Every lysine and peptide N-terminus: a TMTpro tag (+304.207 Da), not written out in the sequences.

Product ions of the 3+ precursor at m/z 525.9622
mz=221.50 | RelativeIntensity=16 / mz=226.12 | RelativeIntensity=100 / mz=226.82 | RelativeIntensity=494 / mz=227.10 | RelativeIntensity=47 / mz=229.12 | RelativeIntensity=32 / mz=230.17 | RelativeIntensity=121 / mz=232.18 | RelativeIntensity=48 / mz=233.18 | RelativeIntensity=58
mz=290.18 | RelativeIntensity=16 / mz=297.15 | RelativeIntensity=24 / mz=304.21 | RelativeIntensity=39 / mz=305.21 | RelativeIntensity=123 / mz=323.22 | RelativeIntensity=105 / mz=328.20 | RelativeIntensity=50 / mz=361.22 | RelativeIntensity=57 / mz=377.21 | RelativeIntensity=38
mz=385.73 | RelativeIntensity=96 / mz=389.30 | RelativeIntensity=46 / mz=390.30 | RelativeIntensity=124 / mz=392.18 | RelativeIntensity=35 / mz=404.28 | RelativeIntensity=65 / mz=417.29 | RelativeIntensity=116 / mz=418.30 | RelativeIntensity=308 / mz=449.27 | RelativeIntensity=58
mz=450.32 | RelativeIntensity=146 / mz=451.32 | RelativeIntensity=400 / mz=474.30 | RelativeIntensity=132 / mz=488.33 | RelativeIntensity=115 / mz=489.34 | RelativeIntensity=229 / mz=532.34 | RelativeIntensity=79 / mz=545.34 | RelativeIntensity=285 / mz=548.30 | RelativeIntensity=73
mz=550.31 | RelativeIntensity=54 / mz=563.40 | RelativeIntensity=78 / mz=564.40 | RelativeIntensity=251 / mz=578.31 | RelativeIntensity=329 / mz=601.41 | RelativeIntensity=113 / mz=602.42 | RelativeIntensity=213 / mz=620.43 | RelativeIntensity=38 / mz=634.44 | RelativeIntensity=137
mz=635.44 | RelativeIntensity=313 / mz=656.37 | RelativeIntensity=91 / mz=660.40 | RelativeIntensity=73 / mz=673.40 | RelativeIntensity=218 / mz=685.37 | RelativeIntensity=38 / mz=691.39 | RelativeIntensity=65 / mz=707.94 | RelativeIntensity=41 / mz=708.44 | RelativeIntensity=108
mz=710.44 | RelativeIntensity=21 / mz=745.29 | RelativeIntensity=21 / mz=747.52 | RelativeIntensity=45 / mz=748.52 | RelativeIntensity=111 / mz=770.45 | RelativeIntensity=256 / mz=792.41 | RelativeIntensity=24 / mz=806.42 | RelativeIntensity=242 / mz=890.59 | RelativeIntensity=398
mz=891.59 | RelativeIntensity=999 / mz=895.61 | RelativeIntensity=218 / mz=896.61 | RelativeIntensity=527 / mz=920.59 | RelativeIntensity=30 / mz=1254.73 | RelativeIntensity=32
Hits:
1) GSELDPQALSVR	confident
Intensity explained: 24% | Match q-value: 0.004 | Species: Bdellovibrio bacteriovorus | Measured neutral mass: 1574.865 Da | Order not fixed by the main ion series: G1-S2, S10-R12
Fragment assignments: 297.15 [PQA internal], 305.21 [cleaved tag], 328.20 [y6-H2O^2], 361.22 [y3], 377.21 [y7-NH3^2], 385.73 [y7^2], 449.27 [b2], 474.30 [y4], 545.34 [y5], 550.31 [a3], 578.31 [b3], 656.37 [y6-NH3], 673.40 [y6], 691.39 [b4], 770.45 [y7], 806.42 [b5]

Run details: This sample is of Bdellovibrio bacteriovorus HD100 origin. Experimental condition: strain: HD100 and K-12 MG1655; material: cell pellet; genotype: wild type; medium: Ca/HEPES buffer. Digested with trypsin. Source instrument: Orbitrap Fusion Lumos.